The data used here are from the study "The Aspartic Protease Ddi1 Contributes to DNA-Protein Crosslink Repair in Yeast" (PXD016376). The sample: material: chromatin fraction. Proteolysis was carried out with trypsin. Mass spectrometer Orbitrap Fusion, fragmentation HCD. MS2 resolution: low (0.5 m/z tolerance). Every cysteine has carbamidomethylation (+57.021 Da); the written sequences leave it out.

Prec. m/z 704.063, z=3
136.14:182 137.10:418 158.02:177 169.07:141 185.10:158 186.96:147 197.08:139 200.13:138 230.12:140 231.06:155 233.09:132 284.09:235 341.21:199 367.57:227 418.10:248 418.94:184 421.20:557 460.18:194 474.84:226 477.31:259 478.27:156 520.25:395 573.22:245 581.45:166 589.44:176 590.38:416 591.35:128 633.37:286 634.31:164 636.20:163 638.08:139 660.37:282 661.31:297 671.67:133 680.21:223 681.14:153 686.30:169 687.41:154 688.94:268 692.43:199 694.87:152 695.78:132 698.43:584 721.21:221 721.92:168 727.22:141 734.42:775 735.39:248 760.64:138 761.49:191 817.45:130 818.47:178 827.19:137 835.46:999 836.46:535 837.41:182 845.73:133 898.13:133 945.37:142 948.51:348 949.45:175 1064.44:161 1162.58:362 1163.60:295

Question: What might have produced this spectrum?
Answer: {"K[+8.0142]LNLILDDGGDLTTLVHEK[+8.0142]": 0.99}

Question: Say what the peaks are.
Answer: y1-H2O at 137.10 | y2 at 284.09 | y3 at 421.20 | y8 2+ at 474.84 | b4 at 477.31 | y4 at 520.25 | y11 2+ at 589.44 | b5 at 590.38 | b5 isotope at 591.35 | y5 at 633.37 | b13 2+ at 688.94 | y6 at 734.42 | y6 isotope at 735.39 | y15 2+ or y7-H2O at 817.45 | b7 at 818.47 | y7 at 835.46 | y7 isotope at 836.46 | b16 2+ at 845.73 | y8 at 948.51 | y8 isotope at 949.45 | b11 at 1162.58 | b11 isotope at 1163.60

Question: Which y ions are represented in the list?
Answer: y2, y3, y4, y5, y6, y7, y8 and y11.

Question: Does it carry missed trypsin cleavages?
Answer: There are none.